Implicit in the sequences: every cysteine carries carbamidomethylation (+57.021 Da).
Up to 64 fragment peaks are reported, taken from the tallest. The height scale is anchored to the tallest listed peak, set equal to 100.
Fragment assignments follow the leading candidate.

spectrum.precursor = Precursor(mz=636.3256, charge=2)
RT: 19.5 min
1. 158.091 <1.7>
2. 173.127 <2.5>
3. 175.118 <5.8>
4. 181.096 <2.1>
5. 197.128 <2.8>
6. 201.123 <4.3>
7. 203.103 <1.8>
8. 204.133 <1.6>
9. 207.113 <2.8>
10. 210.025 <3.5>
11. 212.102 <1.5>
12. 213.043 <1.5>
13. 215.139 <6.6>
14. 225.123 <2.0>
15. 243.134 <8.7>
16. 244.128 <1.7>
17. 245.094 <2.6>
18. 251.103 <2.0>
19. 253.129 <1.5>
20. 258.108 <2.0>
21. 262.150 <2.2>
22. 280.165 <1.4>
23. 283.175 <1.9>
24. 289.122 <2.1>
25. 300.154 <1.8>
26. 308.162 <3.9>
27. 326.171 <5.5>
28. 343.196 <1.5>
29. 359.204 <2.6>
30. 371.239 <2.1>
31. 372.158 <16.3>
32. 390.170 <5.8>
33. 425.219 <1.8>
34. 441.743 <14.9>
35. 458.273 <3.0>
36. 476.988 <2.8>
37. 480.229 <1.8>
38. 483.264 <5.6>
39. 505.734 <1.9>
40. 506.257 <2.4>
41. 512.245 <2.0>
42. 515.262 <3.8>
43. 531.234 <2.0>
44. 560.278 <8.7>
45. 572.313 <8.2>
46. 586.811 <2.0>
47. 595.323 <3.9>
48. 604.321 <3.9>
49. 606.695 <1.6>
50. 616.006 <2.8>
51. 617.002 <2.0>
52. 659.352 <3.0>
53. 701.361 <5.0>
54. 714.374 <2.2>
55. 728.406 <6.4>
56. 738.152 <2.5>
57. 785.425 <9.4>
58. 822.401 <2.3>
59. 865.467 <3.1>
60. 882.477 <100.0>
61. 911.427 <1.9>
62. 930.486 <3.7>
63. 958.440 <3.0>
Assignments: y1-NH3 158.091, y1 175.118, int. PV 197.128, int. PGG 212.102, a2 215.139, b2-H2O 225.123, b2 243.134, int. M[+15.9949]P 245.094, b3-CH4SO 326.171, y3 371.239, b3-H2O 372.158, b3 390.170, y9^2+ 441.743, y4 458.273, y10-CH4SO^2+ 483.264, y10-H2O^2+ 506.257, int. PGGVNS 512.245, y10^2+ 515.262, y5 572.313, prec-CH4SO^2+ 604.321, y7 728.406, y8 785.425, y9 882.477
Leading candidate: ELM[+15.9949]PGGVNSPVR
Match probability: 0.99
Modifications: oxidation on M3; Formula: C53H90N16O18S; Calculated mass: 1270.6340 Da; Precursor error: +2.1 ppm; Bond coverage: 8 of 11; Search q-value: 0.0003; Measured neutral mass: 1270.637 Da; Order not fixed by the main ion series: E1-L2, G6-V7, P10-V11

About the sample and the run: Derived from Nicotiana benthamiana. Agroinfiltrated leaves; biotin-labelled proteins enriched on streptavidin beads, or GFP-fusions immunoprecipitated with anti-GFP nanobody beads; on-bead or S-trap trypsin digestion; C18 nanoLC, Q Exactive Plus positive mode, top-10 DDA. Sample conditions: material: leaf; treatment: biotin labelling; time: 30 min; extract: streptavidin enrichment of biotinylated proteins. enzyme=trypsin. For these spectra the fragmentation method was HCD.